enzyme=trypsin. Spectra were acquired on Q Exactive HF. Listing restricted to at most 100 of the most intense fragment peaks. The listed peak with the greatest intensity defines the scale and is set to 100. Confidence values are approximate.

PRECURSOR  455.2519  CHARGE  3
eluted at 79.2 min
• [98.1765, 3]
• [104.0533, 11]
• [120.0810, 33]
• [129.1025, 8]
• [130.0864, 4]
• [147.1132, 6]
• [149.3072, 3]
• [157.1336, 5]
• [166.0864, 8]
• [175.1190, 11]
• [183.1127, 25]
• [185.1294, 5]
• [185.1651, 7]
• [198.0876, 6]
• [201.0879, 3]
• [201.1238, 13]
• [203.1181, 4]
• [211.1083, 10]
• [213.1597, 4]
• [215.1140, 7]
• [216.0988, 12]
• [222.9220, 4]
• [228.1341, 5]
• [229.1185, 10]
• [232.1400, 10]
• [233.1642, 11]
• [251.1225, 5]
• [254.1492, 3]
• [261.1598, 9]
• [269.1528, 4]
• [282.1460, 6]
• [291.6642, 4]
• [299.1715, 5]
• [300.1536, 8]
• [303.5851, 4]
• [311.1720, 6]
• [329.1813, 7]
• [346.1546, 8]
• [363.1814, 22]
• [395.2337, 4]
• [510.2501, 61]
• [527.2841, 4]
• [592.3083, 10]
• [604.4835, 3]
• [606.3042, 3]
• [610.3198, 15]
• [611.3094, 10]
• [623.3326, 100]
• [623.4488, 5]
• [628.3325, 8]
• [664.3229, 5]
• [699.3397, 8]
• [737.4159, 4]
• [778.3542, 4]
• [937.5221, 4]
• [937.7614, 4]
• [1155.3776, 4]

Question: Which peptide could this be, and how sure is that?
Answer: EVALNTIIFMGR [0.99]

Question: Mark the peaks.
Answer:
104.0533,M immonium
120.0810,F immonium
157.1336,internal AL-CO
175.1190,y1
185.1294,internal AL
198.0876,internal NT-H2O
201.1238,a2
211.1083,b2-H2O
215.1140,y2-NH3
216.0988,internal NT
228.1341,internal LN
229.1185,b2
232.1400,y2
233.1642,internal IF-CO
261.1598,internal IF
282.1460,b3-H2O
299.1715,internal ALN
300.1536,b3
311.1720,internal LNT-H2O
329.1813,internal LNT
346.1546,y3-NH3
363.1814,y3
395.2337,b4-H2O
510.2501,y4
527.2841,b5
606.3042,y5-NH3
610.3198,b6-H2O
611.3094,b6-NH3
623.3326,y5
628.3325,b6

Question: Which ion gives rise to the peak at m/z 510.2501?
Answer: The signal at m/z 510.2501 corresponds to y4, namely the last 4 residues (FMGR), charge 1+.

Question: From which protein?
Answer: Antithrombin-III (SERPINC1, P41361), residues 447 to 458.

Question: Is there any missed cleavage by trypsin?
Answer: None present.